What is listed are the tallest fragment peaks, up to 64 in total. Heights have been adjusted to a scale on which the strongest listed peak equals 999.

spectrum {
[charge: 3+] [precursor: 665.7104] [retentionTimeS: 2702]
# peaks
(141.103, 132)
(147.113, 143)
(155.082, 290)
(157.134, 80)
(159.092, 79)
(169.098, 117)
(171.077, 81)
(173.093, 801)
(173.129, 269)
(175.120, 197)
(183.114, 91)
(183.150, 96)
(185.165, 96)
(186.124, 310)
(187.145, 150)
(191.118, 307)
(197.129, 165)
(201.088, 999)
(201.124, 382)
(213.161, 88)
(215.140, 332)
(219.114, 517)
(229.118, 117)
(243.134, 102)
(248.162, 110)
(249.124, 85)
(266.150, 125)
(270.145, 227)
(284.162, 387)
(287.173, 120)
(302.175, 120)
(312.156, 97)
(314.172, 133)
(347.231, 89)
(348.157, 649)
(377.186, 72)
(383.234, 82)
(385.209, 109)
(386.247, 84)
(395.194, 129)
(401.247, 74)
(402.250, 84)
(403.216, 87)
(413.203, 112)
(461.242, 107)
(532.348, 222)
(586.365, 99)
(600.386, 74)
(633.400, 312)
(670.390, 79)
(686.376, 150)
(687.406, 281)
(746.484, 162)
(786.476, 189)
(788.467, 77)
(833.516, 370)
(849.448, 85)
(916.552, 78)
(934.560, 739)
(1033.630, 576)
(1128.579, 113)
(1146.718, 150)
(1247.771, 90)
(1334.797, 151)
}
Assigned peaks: y1 (147.113), y2 (248.162), y3 (347.231), y4 (532.348), y5 (633.400), y6 (746.484), y7 (833.516), y8 (934.560), y9 (1033.630), y10 (1146.718), y11 (1247.771), y12 (1334.797), b2 (201.088), b3 (348.157), y8-H2O (916.552), a2 (173.093), int. IS-CO (173.129), int. IS-H2O (183.114), int. IV-CO (185.165), int. TI-CO (187.145), int. FA-CO (191.118), int. TI-H2O (197.129), int. IS (201.124), int. IV (213.161), int. TI (215.140), int. FA (219.114), int. EI (243.134), int. IST-H2O (284.162), int. TK(cam) (287.173), int. IST (302.175), int. AEI (314.172), int. FAEI (461.242)
ID: AEFAEISTIVTSLTK(cam)VTK
Est. probability: 90%
Modifications: carbamidomethylation on K15
Chemical formula: C89H151N21O30
Theoretical neutral mass: 1994.0936 Da
Error: +7.9 ppm
Matched intensity: 69%
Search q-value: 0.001

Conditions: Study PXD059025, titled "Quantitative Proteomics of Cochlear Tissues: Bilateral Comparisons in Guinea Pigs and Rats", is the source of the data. The study covers Rattus norvegicus and Cavia porcellus. Sample details: run type: fraction series; material: cochlea (whole tissue); health: healthy; extract: SDS-PAGE in-gel trypsin digest; fraction: gel slice 4. For digestion, trypsin was used. Fragmentation by HCD; spectra measured on Q Exactive.